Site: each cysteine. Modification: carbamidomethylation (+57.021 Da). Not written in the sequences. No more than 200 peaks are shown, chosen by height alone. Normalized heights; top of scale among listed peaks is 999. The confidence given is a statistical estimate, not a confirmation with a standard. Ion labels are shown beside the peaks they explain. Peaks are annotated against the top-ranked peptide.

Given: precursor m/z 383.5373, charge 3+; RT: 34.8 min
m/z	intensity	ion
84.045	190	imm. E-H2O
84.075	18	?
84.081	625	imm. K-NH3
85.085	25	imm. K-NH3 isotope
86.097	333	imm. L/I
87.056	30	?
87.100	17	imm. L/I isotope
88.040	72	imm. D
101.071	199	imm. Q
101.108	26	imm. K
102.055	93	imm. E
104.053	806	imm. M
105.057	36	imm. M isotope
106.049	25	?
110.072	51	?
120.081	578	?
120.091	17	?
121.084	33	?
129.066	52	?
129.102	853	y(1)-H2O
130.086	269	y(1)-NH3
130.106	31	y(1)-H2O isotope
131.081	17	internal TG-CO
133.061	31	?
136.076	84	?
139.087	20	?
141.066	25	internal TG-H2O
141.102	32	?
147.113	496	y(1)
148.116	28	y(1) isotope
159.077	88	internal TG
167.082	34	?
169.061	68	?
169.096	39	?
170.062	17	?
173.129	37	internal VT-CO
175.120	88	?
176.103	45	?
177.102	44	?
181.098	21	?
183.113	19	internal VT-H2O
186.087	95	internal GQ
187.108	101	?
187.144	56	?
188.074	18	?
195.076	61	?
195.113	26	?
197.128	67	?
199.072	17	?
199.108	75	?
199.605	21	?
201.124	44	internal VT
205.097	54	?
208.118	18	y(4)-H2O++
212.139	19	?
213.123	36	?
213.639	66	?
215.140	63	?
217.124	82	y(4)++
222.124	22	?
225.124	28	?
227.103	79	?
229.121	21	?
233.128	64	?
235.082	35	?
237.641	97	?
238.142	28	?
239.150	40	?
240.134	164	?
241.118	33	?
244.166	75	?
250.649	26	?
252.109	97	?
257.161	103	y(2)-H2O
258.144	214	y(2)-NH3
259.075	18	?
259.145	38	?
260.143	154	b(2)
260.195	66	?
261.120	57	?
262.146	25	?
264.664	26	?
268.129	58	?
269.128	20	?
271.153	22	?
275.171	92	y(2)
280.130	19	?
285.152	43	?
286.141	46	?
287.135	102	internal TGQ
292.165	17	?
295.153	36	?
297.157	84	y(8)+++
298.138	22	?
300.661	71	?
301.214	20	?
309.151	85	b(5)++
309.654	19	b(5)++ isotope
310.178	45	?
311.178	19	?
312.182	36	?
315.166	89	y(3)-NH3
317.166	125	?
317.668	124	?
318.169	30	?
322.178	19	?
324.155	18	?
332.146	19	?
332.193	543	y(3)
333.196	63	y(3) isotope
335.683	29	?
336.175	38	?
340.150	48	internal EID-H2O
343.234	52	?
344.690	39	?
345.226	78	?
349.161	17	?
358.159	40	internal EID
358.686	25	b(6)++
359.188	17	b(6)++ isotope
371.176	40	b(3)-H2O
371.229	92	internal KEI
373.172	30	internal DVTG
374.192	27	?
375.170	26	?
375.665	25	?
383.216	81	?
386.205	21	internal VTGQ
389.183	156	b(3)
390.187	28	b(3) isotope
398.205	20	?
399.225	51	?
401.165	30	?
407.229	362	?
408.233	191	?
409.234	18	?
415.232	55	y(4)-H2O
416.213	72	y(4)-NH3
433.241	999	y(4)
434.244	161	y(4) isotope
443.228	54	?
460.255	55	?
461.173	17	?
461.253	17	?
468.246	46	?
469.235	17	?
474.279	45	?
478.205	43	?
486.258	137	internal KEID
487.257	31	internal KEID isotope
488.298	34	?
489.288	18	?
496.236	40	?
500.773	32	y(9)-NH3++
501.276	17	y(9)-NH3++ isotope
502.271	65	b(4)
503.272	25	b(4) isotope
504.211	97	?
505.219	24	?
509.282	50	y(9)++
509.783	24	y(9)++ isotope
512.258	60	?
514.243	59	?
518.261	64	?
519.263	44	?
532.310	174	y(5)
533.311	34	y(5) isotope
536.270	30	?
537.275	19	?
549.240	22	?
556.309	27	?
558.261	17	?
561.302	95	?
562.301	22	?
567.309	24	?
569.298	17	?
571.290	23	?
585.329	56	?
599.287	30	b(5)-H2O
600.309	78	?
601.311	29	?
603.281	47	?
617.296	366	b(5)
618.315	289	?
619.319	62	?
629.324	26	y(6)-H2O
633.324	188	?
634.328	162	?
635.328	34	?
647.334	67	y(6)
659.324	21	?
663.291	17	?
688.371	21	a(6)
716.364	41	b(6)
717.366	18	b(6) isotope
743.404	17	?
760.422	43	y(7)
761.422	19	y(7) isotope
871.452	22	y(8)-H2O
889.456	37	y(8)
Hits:
1. MKEIDVTGQK (prob. 99%)
PTMs: none; Bond coverage: 9 of 9; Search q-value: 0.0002; Protein match: Large ribosomal subunit protein bL25 (rplY, D8DUQ5); Protein positions: 1-10; Protein's organism: Segatella baroniae; Neutral mass: 1147.590 Da; Residues whose order the peaks leave open: none

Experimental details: Material from Segatella baroniae B14 was analysed. Sample conditions: strain: B14; material: cells; medium: M2-B. Digest: trypsin. Run on Q Exactive HF, fragmented with HCD.